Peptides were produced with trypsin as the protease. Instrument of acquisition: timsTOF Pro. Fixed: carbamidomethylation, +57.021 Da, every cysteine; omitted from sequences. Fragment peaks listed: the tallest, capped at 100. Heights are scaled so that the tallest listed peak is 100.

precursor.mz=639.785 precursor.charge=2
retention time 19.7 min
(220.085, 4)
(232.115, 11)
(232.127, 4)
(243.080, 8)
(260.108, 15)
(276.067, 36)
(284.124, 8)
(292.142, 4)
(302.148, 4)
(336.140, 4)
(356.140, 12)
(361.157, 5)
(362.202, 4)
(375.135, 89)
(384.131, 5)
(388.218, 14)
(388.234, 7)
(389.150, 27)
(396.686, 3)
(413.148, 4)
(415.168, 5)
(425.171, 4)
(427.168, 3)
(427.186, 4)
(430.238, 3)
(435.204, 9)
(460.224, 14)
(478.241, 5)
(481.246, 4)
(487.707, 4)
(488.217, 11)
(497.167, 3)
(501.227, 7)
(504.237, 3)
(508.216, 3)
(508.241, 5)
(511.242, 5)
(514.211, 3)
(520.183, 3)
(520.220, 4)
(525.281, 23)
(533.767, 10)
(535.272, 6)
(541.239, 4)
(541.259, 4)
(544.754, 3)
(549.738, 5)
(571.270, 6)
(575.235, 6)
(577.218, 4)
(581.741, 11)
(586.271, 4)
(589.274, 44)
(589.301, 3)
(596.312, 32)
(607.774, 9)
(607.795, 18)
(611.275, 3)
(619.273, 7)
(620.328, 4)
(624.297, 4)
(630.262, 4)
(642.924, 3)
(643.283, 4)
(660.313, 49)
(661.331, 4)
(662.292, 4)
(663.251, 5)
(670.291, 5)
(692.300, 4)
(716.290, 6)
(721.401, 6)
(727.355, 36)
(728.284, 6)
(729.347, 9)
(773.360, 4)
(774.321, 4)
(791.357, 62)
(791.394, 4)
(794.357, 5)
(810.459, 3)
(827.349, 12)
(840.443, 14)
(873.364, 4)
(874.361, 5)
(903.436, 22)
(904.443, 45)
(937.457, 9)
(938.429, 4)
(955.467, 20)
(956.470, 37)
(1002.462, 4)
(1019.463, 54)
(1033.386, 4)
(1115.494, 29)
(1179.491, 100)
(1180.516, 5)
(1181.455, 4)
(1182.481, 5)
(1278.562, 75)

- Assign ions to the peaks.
  a2 = 232.115, b2 = 260.108, internal-CD = 276.067, internal-AHM[Oxidation] = 356.140, b3 = 375.135, y4-CH4SO = 388.218, internal-CDL = 389.150, a4 = 460.224, b8++ = 487.707, b4 = 488.217, y9-H2O++ = 501.227, b9-H2O++ = 514.211, y5-CH4SO = 525.281, y5-H2O = 571.270, y10-NH3++ = 581.741, y5 = 589.274, y6-CH4SO = 596.312, y6-NH3 = 643.283, y6 = 660.313, y7-CH4SO = 727.355, y7-NH3 = 774.321, y7 = 791.357, b7 = 827.349, y8-CH4SO = 840.443, y8 = 904.443, y9-CH4SO = 955.467, y9 = 1019.463, y10-CH4SO = 1115.494, y10 = 1179.491, precursor = 1278.562

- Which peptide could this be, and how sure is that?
  VCDLMAHM[Oxidation]ASK, confident

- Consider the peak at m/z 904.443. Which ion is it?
  The peak at m/z 904.443 is assigned to y8, which represents the last 8 residues (LMAHMASK), charge 1+.